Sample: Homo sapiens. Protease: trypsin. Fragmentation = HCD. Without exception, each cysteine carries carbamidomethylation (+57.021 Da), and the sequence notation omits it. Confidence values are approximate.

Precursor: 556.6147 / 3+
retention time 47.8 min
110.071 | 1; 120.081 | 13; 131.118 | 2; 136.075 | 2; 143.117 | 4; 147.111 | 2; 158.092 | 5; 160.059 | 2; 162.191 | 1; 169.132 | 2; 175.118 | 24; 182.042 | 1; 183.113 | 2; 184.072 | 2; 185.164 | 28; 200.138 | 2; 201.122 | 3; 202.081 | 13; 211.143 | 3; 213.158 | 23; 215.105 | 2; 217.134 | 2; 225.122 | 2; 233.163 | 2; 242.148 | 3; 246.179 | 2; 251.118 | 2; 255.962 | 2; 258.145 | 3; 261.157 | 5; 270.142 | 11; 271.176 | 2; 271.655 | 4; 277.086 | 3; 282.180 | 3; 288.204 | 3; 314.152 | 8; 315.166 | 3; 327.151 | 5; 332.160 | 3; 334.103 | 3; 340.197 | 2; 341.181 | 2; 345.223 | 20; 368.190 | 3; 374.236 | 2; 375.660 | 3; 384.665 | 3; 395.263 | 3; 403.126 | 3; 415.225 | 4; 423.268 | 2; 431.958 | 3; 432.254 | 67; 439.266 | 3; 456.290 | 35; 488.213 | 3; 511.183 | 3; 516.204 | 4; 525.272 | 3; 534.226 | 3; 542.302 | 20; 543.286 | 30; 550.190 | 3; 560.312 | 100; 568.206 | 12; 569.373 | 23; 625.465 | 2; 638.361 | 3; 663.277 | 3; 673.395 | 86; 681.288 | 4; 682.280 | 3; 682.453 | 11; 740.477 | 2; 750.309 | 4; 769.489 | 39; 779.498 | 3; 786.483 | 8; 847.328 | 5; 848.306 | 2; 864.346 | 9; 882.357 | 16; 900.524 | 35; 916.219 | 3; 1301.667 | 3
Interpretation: FSM[Oxidation]EGISNILQSGIR
Match confidence: confident
Mods: oxidation on M3
Formula: C71H118N20O24S
Theoretical neutral mass: 1666.8349 Da
Error: -7.5 ppm
Intensity explained: 63%
Cleavages seen: 11 of 14
From protein: Fasciculation and elongation protein zeta-1 (FEZ1, Q99689)
Protein's organism: Homo sapiens
Measured neutral mass: 1666.822 Da
Fragment annotation: 560.312: y5; 673.395: y6; 432.254: y4; 900.524: y8; 543.286: y5-NH3; 175.118: y1; 345.223: y3; 542.302: y5-H2O; 882.357: b8; 120.081: immonium F; 202.081: internal-SN; 568.206: b5; 864.346: b8-H2O; 786.483: y7; 158.092: y1-NH3; 271.655: y5-H2O²⁺; 415.225: y4-NH3; 681.288: b6; 750.309: b7-H2O; 201.122: internal-IS; 242.148: internal-LQ; 511.183: b4; 550.190: b5-H2O; 258.145: internal-GIS; 663.277: b6-H2O; 334.103: internal-M[Oxidation]EG; 288.204: y2; 315.166: internal-ISN; 277.086: internal-M[Oxidation]E; 271.176: y2-NH3; 183.113: internal-IS-H2O; 184.072: internal-SN-H2O